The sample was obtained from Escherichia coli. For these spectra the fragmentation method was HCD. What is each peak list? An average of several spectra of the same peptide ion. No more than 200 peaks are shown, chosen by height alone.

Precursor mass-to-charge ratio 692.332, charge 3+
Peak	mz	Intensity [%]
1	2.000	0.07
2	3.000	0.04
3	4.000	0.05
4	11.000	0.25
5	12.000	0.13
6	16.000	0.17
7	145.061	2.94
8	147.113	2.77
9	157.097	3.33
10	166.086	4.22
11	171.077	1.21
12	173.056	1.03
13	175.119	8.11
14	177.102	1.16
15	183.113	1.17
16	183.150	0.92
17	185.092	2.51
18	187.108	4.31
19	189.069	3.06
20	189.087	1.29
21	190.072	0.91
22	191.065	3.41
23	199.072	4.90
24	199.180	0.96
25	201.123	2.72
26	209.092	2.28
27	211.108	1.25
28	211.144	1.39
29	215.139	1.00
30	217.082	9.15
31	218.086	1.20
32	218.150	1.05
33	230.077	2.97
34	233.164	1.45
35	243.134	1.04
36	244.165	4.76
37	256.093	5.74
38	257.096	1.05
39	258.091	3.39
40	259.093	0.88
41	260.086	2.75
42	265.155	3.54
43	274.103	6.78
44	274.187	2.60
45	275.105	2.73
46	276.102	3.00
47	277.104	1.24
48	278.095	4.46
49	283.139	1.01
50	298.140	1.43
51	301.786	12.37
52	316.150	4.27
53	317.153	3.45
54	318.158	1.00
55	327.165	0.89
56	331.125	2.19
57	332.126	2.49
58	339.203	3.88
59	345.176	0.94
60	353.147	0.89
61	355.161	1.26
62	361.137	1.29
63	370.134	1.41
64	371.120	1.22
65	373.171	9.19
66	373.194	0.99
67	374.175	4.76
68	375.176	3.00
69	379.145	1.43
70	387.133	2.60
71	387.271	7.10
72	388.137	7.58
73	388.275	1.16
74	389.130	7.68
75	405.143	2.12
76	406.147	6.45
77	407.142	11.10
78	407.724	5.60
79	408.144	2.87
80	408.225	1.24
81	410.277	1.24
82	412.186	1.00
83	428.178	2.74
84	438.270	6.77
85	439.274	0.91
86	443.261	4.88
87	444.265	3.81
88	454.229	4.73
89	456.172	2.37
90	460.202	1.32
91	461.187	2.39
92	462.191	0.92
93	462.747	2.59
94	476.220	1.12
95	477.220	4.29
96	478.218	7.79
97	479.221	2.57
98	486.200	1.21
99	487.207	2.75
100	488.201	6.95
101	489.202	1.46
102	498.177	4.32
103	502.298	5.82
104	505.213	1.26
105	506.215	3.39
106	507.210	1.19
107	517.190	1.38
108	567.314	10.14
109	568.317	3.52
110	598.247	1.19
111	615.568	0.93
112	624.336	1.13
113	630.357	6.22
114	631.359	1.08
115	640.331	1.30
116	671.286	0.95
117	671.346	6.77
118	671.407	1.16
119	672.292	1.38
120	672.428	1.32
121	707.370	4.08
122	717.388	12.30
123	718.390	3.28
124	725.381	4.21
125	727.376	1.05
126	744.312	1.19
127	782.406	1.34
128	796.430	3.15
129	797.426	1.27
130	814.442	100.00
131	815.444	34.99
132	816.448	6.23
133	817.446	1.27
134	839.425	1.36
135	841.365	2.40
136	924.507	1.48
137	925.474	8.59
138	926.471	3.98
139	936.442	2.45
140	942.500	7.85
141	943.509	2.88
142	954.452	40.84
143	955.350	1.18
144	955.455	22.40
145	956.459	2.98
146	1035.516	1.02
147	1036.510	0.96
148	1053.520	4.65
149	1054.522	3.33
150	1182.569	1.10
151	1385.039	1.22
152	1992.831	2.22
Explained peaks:
| m/z | ion |
|---|---|
| 175.119 | y1 +R |
| 274.187 | y2 +V |
| 387.271 | y3 +L |
| 502.298 | y4 +D |
| 630.357 | y5 +Q |
| 717.388 | y6 +S |
| 814.442 | y7 +P |
| 407.724 | y7++ |
| 942.500 | y8 +Q |
| 211.144 | b2 +LP |
| 339.203 | b3 +Q |
| 438.270 | b4 +V |
| 567.314 | b5 +E |
| 624.336 | b6 +G |
| 796.430 | y7-H2O |
| 925.474 | y8-NH3 |
| 462.747 | y8-H2O++ |
| 707.370 | b7-H3PO4 |
| 936.442 | b10-H3PO4 |
| 1035.516 | b11-H3PO4 |
| 183.150 | a2 |
| 410.277 | a4 |
| 145.061 | GD-CO internal |
| 157.097 | PS-CO internal |
| 173.056 | GD internal |
| 185.092 | PS internal |
| 230.077 | GGD internal |
| 331.125 | SQD internal |
| 428.178 | PSQD internal |
| 454.229 | PQVE internal |
| 640.331 | PSQDLV internal |
| 388.275 | y3 isotope |
| 408.225 | y7++ isotope |
| 439.274 | b4 isotope |
| 568.317 | b5 isotope |
| 631.359 | y5 isotope |
| 718.390 | y6 isotope |
| 797.426 | y7-H2O isotope |
| 815.444 | y7 isotope |
| 816.448 | y7 2nd isotope |
| 817.446 | y7 3rd isotope |
| 926.471 | y8-NH3 isotope |
| 943.509 | y8 isotope |
| 1036.510 | b11-H3PO4 isotope |
Assignment: LPQVEGT(+79.97)GGDVQPSQDLVR
P(correct): 0.99
Next best: none
Elemental formula: C84H140N25O34P; Calculated mass: 2073.9732 Da; Protein: Chaperone protein ClpB (clpB, P63284); Location: 71-89; Taxon: Escherichia coli